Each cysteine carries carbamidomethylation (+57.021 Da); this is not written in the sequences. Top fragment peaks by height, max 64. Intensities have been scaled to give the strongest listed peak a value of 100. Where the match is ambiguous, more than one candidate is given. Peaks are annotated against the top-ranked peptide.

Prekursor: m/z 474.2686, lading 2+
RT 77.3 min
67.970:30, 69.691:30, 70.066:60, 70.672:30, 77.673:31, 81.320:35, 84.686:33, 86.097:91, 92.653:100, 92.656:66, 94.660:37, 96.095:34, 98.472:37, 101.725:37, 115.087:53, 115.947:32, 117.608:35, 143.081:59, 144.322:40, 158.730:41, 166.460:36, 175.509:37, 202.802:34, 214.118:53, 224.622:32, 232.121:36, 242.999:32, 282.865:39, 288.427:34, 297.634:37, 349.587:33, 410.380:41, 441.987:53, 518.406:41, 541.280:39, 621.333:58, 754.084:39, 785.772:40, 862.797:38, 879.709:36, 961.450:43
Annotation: 621.333 (y5), 143.081 (b2 +AA), 214.118 (b3 +A), 115.087 (a2), 86.097 (imm L/I)
Best hit: AAALEFLGR
Probability: 90%
Mods: none
Monoisotopic mass: 946.5236 Da
Error: -1.0 ppm
Organism: Sparus aurata
Order not fixed by the main ion series: E5-R9

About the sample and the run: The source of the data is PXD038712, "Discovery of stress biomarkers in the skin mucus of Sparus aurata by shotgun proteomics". Sample organism: Sparus aurata. Experimental condition: material: skin mucus; treatment: hypoxia. Proteolysis: trypsin. The measurements were made on Q Exactive.